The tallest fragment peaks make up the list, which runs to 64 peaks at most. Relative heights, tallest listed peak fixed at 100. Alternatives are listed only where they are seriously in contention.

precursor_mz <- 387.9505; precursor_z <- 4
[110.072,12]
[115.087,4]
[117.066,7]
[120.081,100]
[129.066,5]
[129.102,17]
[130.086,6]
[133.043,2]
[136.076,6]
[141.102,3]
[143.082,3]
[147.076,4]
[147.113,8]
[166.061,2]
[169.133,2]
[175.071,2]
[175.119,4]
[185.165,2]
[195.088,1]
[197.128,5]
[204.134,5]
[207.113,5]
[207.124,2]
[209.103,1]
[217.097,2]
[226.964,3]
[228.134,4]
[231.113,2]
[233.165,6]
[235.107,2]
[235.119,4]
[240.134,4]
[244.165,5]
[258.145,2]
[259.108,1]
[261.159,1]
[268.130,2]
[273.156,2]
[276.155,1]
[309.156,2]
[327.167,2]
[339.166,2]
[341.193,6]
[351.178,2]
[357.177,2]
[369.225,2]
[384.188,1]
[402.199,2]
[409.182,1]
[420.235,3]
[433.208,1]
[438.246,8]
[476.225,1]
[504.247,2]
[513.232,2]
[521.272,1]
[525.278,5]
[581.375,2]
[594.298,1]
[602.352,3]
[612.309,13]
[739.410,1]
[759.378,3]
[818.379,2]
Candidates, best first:
1) (+57.02)-SKEFQLFSSPHGK (60%)
2) SK(+57.02)EFQLFSSPHGK (10%)
Peak assignments (top candidate): 110.072: imm(H), 117.066: a1+, 120.081: imm(F), 129.102: y1-H2O+, 130.086: y1-NH3+, 147.076: int. SS-CO, 147.113: y1+, 175.071: int. SS, 195.088: int. HG, 204.134: y2+, 207.113: int. FS-CO, 207.124: int. PH-CO, 217.097: int. FS-H2O, 233.165: int. LF-CO, 235.107: int. FS, 235.119: int. PH, 240.134: int. KE-H2O, 258.145: int. KE, 261.159: int. LF, 273.156: b2+, 339.166: b5++, 341.193: y3+, 384.188: b3-H2O+, 402.199: b3+, 409.182: int. SSPH, 420.235: y4-H2O+, 438.246: y4+, 504.247: b8-NH3++, 525.278: y5+, 594.298: y6-H2O+, 612.309: y6+, 759.378: y7+

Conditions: Organism of origin: Homo sapiens. Sample conditions: material: Achilles tendon biopsy; clinical group: acute Achilles tendon rupture; method: C18 nanoLC, Q Exactive HF, data-dependent HCD. The protease used was trypsin. Peptide fragmentation: HCD.